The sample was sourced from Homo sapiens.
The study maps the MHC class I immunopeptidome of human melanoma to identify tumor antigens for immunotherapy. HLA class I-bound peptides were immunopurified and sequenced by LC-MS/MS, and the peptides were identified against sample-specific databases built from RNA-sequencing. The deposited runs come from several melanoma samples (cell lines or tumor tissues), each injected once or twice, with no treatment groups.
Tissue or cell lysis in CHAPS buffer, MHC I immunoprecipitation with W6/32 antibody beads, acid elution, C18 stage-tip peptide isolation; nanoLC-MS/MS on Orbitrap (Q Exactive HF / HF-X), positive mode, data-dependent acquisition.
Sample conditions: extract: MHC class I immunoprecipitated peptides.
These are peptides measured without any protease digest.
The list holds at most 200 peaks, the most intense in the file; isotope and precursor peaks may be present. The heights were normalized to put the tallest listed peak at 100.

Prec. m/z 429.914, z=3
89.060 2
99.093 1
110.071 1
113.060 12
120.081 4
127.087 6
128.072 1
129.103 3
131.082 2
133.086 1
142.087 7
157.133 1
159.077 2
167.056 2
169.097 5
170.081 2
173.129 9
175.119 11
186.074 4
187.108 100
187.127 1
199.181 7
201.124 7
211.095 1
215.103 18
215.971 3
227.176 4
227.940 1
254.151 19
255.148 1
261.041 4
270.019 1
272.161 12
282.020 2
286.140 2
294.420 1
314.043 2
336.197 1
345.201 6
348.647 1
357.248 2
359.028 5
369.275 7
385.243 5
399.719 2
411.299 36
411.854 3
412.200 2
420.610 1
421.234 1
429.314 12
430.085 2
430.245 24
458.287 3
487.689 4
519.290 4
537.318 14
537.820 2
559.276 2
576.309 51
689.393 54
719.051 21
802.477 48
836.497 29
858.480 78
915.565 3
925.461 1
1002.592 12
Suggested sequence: DVASIILGSKER
Probability: 0.99
Competing matches: none close
Elemental formula: C55H98N16O19 | Monoisotopic mass: 1286.7194 Da | Intensity explained: 57% | Backbone bonds with an ion: 8 of 11 | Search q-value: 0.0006 | From protein: Transformation/transcription domain-associated protein (TRRAP, Q9Y4A5) | Position in protein: 1120-1131 | Stretches of unproven order: D1-V2, S9-E11
Annotation: 175.119 y1 | 519.290 y4 | 576.309 y5 | 689.393 y6 | 345.201 y6 2+ | 802.477 y7 | 915.565 y8 | 458.287 y8 2+ | 1002.592 y9 | 537.318 y10 2+ | 215.103 b2 | 286.140 b3 | 559.276 y5-NH3 | 336.197 y6-H2O 2+ | 187.108 a2 | 131.082 AS-CO internal | 159.077 AS internal | 173.129 SI-CO internal | 199.181 II-CO internal | 201.124 SI internal | 227.176 II internal | 254.151 ASI-H2O internal | 272.161 ASI internal | 385.243 ASII internal | 537.820 y10 2+ isotope